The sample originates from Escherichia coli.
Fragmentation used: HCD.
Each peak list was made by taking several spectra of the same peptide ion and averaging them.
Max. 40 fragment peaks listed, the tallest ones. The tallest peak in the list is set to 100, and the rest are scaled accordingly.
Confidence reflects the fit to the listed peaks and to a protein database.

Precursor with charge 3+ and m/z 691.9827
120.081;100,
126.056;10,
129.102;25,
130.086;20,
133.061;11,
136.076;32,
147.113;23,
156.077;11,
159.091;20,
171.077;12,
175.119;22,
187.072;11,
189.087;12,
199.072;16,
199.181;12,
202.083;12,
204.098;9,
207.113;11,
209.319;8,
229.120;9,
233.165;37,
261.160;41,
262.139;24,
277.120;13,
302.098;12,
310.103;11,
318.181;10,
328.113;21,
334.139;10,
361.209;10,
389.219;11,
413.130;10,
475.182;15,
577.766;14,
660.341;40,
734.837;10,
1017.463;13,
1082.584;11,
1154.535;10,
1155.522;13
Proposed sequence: ESEFLWQHNQDPMAVDK - probable
Mods: none; Calculated mass: 2072.9262 Da; Protein: Transaldolase B (talB, P0A870); Protein positions: 278-294
Explained peaks: y1 147.113; y2 262.139; y3 361.209; y6 660.341; y9 1017.463; y10 1154.535; y10(2+) 577.766; y12(2+) 734.837; y1-H2O 129.102; y1-NH3 130.086; b2-H2O 199.072; b3-H2O 328.113; b4-H2O 475.182; a2 189.087; internal FL-CO 233.165; internal FL 261.160; internal EF 277.120; Imm-F 120.081; Imm-W 159.091; y10 isotope 1155.522